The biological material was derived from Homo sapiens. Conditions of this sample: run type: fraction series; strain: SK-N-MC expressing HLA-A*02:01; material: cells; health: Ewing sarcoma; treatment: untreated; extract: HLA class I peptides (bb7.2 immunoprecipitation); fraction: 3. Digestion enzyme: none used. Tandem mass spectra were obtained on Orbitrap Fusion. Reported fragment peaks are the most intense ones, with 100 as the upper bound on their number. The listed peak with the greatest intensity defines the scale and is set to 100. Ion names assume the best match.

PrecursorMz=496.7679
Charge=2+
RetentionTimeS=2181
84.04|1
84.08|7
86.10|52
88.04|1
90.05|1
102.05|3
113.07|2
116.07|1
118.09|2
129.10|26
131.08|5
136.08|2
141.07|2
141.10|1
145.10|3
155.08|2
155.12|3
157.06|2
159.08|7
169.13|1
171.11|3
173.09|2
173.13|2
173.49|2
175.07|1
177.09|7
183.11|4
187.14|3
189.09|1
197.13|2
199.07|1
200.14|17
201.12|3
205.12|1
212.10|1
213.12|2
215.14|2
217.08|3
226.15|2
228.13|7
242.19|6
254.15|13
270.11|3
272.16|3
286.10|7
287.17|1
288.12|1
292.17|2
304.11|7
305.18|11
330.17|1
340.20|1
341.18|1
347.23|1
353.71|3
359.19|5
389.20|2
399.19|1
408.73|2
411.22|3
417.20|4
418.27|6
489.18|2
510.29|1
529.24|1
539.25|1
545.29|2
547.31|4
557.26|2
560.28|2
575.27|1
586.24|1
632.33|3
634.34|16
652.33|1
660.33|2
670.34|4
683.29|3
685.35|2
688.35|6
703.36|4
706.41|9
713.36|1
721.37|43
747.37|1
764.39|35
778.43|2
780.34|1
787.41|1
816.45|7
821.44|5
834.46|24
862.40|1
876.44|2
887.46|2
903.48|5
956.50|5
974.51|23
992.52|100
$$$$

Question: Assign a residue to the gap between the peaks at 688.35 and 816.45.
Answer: The residue matching the gap of 128.10 is lysine (K), residue mass 128.09.

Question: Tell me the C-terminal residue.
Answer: Residue: alanine (A).

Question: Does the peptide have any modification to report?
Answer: No modification to report.

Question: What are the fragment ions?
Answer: 90.05 = y1; 177.09 = y2; 305.18 = y3; 418.27 = y4; 547.31 = y5; 634.34 = y6; 721.37 = y7; 834.46 = y8; 159.08 = b2; 272.16 = b3; 359.19 = b4; 575.27 = b6; 688.35 = b7; 816.45 = b8; 408.73 = b8^2; 903.48 = b9; 287.17 = y3-H2O; 703.36 = y7-H2O; 141.07 = b2-H2O; 254.15 = b3-H2O; 341.18 = b4-H2O; 557.26 = b6-H2O; 670.34 = b7-H2O; 131.08 = a2; 992.52 = prec; 286.10 = int. SSE-H2O; 304.11 = int. SSE; 330.17 = int. SEI; 389.20 = int. TISS; 417.20 = int. ISSE; 84.04 = imm(E-H2O); 84.08 = imm(K-NH3); 86.10 = imm(L/I); 102.05 = imm(E)

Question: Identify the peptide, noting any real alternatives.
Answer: GTISSEIKSA, almost certain
Further peaks fit a co-eluting peptide: ATDPVYKTV (2+), giving 118.09 = y1; 173.09 = b2; 288.12 = b3; 347.23 = y3; 510.29 = y4; 706.41 = y6; 821.44 = y7; 876.44 = b8